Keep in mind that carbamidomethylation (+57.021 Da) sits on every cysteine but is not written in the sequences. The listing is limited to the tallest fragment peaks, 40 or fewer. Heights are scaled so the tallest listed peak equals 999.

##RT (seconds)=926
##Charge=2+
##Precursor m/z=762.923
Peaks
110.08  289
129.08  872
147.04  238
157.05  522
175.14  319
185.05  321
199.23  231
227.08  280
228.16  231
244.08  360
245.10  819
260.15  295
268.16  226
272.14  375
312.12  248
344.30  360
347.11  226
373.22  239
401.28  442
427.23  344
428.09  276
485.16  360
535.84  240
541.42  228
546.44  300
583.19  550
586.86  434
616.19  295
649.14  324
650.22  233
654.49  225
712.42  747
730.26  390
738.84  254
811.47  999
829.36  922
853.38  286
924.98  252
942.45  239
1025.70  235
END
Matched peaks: 175.14 y1 +R, 272.14 y2 +P, 583.19 y5 +TLP, 245.10 b2 +ED, 373.22 b3 +K, 829.36 b7, 942.45 b8 +L, 157.05 y1-H2O, 227.08 b2-H2O
Match: EDKDVNKLTLPPR (more likely than not, 75%)

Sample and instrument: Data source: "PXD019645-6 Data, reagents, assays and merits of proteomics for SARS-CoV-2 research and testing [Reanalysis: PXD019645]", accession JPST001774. Protease used: trypsin. Data were collected on Orbitrap Fusion Lumos. Fragments were measured at unit resolution, so match them within 0.5 m/z.